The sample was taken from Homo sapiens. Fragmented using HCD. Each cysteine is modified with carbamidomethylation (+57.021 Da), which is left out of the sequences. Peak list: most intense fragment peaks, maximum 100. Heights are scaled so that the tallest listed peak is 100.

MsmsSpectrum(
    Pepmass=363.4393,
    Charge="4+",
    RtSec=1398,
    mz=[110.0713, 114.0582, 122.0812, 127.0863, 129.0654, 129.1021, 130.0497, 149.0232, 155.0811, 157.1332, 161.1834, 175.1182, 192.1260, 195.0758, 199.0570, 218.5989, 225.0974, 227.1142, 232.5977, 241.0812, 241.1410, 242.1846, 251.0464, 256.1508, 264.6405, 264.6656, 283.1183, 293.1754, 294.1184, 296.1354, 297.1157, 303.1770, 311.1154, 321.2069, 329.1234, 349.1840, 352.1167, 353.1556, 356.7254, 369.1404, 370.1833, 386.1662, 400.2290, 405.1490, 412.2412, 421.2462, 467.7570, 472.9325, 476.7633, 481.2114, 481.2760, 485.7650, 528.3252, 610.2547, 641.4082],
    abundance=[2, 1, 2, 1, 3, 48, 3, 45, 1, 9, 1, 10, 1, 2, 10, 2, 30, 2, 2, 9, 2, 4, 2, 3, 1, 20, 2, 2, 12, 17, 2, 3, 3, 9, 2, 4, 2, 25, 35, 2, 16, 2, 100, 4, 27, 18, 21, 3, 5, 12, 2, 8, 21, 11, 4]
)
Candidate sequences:
* SHAGQEEALKPQR (99%)
Elemental formula: C60H99N21O21 | Monoisotopic mass: 1449.7324 Da | Precursor mass error: -3.0 ppm | Bonds covered: 11 of 12 | Protein's organism: Homo sapiens | Precursor neutral mass: 1449.728 Da
Assignments: [(400.2290, "y3+"), (356.7254, "y6++"), (225.0974, "b2+"), (412.2412, "y7-H2O++"), (353.1556, "b4+"), (528.3252, "y4+"), (264.6656, "y4++"), (421.2462, "y7++"), (296.1354, "b3+"), (481.2114, "b5+"), (610.2547, "b6+"), (175.1182, "y1+"), (321.2069, "y5++"), (485.7650, "y8++"), (476.7633, "y8-H2O++"), (641.4082, "y5+"), (242.1846, "LK internal"), (129.0654, "AG internal"), (256.1508, "y4-NH3++"), (303.1770, "y2+"), (110.0713, "immonium H"), (386.1662, "AGQE internal"), (297.1157, "b6-NH3++"), (232.5977, "b5-NH3++")]